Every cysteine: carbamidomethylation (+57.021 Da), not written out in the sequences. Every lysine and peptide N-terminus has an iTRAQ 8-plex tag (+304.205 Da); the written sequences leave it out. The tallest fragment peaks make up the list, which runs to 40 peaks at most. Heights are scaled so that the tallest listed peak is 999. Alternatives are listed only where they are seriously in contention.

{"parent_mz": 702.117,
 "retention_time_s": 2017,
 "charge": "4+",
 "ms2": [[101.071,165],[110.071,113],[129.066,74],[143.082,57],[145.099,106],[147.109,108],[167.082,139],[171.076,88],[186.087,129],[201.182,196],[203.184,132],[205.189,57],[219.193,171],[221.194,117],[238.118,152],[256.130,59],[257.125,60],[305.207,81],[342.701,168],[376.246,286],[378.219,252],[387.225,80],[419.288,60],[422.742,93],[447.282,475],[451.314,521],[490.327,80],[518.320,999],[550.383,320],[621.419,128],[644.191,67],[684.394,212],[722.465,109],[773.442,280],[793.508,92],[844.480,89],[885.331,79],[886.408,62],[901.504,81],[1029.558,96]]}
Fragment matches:
451.314  y1
550.383  y2
621.419  y3
722.465  y4
793.508  y5
376.246  b1
447.282  b2
518.320  b3
773.442  b6
844.480  b7
901.504  b8
1029.558  b9
886.408  b15++
684.394  b5-H2O
419.288  a2
490.327  a3
129.066  AG internal
143.082  AA internal
186.087  GQ internal
238.118  APS-H2O internal
256.130  APS internal
257.125  AGQ internal
101.071  imm(Q)
110.071  imm(H)
Top hit: AAAPSAAGQVACDHCLQATAVK
ID confidence: very strong, 99%
PTMs: only the fixed ones
Backbone bonds with an ion: 13 of 21
Protein match: E3 ubiquitin/ISG15 ligase TRIM25 (TRIM25, A0A452EC58)
Location: 97-118
Taxon: Capra hircus
Measured neutral mass: 2804.439 Da
Order not shown by the fragments: P4-A6, V10-C15, L16-Q17

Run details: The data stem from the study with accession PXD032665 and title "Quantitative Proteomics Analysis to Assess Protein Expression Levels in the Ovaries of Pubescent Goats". The sample is from Capra hircus. The sample: strain: Anhui white goat; material: ovary; itraq mix: prepubertal and pubertal ovaries. Proteolysis was carried out with trypsin. Instrument used: Q Exactive HF.